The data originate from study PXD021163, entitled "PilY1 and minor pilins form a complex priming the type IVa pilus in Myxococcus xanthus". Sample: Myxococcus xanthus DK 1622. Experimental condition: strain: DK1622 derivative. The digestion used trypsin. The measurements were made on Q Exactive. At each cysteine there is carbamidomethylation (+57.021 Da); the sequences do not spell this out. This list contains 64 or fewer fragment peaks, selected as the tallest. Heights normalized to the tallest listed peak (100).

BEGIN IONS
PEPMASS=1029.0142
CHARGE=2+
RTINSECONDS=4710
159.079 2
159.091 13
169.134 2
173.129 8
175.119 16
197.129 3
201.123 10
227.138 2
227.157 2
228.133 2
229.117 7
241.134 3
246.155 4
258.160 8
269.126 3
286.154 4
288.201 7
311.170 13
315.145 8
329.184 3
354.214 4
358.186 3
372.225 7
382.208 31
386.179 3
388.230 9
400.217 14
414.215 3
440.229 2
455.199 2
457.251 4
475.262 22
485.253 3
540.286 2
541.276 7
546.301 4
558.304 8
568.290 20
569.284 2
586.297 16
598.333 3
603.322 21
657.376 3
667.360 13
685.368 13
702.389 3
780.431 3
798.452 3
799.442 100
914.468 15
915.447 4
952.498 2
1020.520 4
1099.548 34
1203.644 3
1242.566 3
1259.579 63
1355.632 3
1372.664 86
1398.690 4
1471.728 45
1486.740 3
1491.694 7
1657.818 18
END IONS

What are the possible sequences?
* SLAGAWVLCANDPVGASGGVR (secure)

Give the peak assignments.
175.119 = y1, 388.230 = y4, 475.262 = y5, 546.301 = y6, 603.322 = y7, 702.389 = y8, 799.442 = y9, 914.468 = y10, 1099.548 = y12, 1259.579 = y13, 1372.664 = y14, 1471.728 = y15, 1657.818 = y16, 201.123 = b2, 329.184 = b4, 400.217 = b5, 586.297 = b6, 685.368 = b7, 798.452 = b8, 1355.632 = b13, 457.251 = y5-H2O, 541.276 = y12-H2O^2, 1242.566 = y13-NH3, 311.170 = b4-H2O, 382.208 = b5-H2O, 568.290 = b6-H2O, 667.360 = b7-H2O, 780.431 = b8-H2O, 173.129 = a2, 372.225 = a5, 558.304 = a6, 657.376 = a7, 169.134 = int(PV-CO), 197.129 = int(PV), 228.133 = int(VGA), 258.160 = int(WV-CO), 286.154 = int(WV), 315.145 = int(GAW), 386.179 = int(AGAW), 414.215 = int(GAWV), 159.091 = immonium W